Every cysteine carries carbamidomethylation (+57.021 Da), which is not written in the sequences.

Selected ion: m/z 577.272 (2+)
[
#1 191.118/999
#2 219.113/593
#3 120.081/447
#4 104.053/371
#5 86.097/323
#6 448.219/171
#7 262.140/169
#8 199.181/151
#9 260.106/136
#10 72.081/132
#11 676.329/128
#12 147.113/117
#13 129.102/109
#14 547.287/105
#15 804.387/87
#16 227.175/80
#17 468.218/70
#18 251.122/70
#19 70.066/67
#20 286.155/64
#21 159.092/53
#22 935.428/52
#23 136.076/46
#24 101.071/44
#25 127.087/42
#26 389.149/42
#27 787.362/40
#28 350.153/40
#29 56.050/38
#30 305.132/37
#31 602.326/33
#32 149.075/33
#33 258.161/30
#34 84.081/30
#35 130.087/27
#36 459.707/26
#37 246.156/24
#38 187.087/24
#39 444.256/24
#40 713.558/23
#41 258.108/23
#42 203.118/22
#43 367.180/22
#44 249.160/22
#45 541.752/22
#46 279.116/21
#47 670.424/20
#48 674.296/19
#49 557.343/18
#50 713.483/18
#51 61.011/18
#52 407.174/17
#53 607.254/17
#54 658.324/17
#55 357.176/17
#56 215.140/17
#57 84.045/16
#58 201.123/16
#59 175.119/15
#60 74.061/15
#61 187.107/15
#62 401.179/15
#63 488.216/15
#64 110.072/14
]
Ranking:
#1 AFMQEVWDK (confidence 0.99)
Molecular formula: C53H76N12O15S; Monoisotopic mass: 1152.5274 Da; Share of listed intensity explained: 78%; Taxon: Cryptococcus neoformans; Residues the ladder does not order: none
Ions assigned:
191.118  a2+
219.113  b2+
120.081  immonium F
104.053  immonium M
448.219  y3+
262.140  y2+
260.106  int(MQ)
72.081  immonium V
676.329  y5+
147.113  y1+
129.102  y1-H2O+
547.287  y4+
804.387  y6+
468.218  y7++
251.122  int(FM-CO)
286.155  int(VW)
159.092  immonium W
935.428  y7+
101.071  immonium Q
389.149  int(MQE)
787.362  y6-NH3+
350.153  b3+
258.161  int(VW-CO)
84.081  immonium K-NH3
130.087  y1-NH3+
459.707  y7-NH3++
258.108  int(QE)
541.752  y8++
279.116  int(FM)
407.174  int(FMQ)
607.254  b5+
658.324  y5-H2O+
357.176  int(QEV)
84.045  immonium E-H2O
401.179  int(VWD)
488.216  int(MQEV)

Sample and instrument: organism=Cryptococcus neoformans VNI. Digested with trypsin. Measurements were performed with Q Exactive HF as the instrument.